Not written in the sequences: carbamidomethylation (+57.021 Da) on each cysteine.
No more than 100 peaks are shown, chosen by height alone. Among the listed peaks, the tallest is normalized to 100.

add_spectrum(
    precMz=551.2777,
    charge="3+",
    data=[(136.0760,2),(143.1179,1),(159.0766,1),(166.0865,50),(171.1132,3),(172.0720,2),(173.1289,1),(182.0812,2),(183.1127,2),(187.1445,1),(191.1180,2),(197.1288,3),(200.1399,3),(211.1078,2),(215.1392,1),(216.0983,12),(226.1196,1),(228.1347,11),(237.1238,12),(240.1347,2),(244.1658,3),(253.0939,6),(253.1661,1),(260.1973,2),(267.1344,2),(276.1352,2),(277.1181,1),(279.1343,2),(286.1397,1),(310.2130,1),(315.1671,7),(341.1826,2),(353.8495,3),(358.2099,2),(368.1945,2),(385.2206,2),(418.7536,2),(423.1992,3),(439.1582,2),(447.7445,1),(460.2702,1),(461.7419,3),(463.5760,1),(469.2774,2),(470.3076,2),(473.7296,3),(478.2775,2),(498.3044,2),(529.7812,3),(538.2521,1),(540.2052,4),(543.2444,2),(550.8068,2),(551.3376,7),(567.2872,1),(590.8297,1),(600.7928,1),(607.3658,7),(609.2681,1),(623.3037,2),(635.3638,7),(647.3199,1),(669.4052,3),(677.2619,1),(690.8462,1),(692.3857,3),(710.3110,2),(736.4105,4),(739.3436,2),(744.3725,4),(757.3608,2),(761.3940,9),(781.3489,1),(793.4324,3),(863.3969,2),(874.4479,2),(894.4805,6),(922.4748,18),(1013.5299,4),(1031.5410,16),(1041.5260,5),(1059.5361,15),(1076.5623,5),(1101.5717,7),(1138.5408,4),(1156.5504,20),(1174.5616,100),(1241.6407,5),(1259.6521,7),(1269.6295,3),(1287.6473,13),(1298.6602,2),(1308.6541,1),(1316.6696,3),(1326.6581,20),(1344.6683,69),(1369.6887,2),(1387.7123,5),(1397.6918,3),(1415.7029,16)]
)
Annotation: 166.0865 y1 +F, 237.1238 y2 +A, 385.2206 b3 +VER, 498.3044 b4 +L, 635.3638 b5 +H, 736.4105 b6 +T, 793.4324 b7 +G, 922.4748 b8 +E, 461.7419 b8²⁺, 1059.5361 b9 +H, 1174.5616 b10 +D, 1287.6473 b11 +L, 1344.6683 b12 +G, 1415.7029 b13 +A, 211.1078 b2-H2O, 368.1945 b3-NH3, 1041.5260 b9-H2O, 1156.5504 b10-H2O, 1269.6295 b11-H2O, 1326.6581 b12-H2O, 1397.6918 b13-H2O, 470.3076 a4, 607.3658 a5, 894.4805 a8, 1031.5410 a9, 1259.6521 a11, 1316.6696 a12, 1387.7123 a13, 143.1179 LG-CO internal, 159.0766 TG internal, 171.1132 LG internal, 253.0939 HD internal, 286.1397 DLG internal, 423.1992 HDLG internal, 439.1582 GEHD internal
What it could be:
1) VERLHTGEHDLGAAF, confident, 98%
Modified residues: none
Calculated mass: 1650.8114 Da
Mass error: -0.1 ppm
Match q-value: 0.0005
Organism: Caenorhabditis elegans
Order not fixed by the main ion series: V1-R3

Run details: Sample from Caenorhabditis elegans. Conditions of this sample: strain: syp-4::ha(ie29); gfp::cosa-1(meIs8); genotype: HA-tagged SYP-4, GFP-tagged COSA-1; material: meiotic nuclei from germline; time: young adult (48 hours after L1); medium: peptone-enriched nematode growth medium with E. coli OP50; treatment: bait: anti-HA antibody (SYP-4::HA); extract: anti-HA immunoprecipitation, in-gel digestion. The peptides result from digestion with chymotrypsin.